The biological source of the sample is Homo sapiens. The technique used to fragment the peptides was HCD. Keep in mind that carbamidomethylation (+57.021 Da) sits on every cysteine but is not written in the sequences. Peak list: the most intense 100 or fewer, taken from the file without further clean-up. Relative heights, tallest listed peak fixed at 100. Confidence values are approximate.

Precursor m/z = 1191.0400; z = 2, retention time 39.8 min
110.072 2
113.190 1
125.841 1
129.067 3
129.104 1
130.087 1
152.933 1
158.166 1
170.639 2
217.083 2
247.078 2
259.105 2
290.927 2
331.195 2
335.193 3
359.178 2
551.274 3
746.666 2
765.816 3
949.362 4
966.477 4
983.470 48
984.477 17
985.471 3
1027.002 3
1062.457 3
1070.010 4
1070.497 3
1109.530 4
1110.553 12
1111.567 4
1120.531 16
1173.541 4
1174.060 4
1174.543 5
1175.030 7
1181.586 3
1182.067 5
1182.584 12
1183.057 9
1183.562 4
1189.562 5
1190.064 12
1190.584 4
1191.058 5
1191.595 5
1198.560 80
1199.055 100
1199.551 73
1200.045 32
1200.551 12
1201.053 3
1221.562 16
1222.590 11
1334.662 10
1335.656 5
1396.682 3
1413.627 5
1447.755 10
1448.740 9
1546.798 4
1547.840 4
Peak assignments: 335.193 = y(3)+ | 551.274 = y(5)+ | 983.470 = y(9)+ | 1120.531 = y(10)+ | 1221.562 = y(11)+ | 1334.662 = y(12)+ | 1447.755 = y(13)+ | 1546.798 = y(14)+ | 1070.010 = y(20)++ | 129.104 = y(1)-H2O+ | 130.087 = y(1)-NH3+ | 110.072 = immonium H | 984.477 = y(9)+ isotope | 1335.656 = y(12)+ isotope
Interpretation: (ac)-AESSGDMDVLLTHPSFTSESTK
Probability correct: 90%
PTMs: acetylation on the N-terminus
Formula: C100H157N25O40S
Theoretical neutral mass: 2380.0740 Da
Intensity explained: 22%
Source protein: DNA polymerase beta (POLB, P06746)